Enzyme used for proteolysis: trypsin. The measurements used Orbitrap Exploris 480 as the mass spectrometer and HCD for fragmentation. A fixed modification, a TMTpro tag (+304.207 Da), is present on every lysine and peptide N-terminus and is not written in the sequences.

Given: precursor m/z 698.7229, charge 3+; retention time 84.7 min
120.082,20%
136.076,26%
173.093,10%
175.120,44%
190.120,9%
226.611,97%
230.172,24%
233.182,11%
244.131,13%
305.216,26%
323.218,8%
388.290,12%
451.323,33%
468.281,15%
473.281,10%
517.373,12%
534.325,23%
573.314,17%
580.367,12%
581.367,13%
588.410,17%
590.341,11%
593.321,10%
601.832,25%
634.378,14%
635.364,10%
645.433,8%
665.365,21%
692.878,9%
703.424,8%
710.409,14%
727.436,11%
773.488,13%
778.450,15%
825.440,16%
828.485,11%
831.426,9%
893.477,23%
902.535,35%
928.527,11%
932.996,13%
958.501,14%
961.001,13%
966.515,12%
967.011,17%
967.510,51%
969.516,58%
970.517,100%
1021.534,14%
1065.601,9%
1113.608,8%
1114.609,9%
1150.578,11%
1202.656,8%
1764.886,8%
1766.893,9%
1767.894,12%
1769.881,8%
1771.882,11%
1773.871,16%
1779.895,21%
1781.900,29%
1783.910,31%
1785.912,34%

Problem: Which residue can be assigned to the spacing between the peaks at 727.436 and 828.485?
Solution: The gap amounts to 101.049; the matching residue is threonine (T) at residue mass 101.048.

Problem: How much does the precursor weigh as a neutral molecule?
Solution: A neutral mass of 2093.147 Da follows from (m/z − 1.00728) × 3.

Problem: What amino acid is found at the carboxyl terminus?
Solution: Residue: lysine (K).

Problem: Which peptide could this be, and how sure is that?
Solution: YLEDRGEVTFEK (very strong, 99%)

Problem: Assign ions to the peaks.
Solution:
mz,ion
120.082,imm. F
136.076,imm. Y
305.216,cleaved tag
451.323,y1
468.281,b1
580.367,y2
581.367,b2
635.364,y8²⁺
692.878,y9²⁺
710.409,b3
727.436,y3
825.440,b4
828.485,y4
1021.534,b6-NH3
1150.578,b7-NH3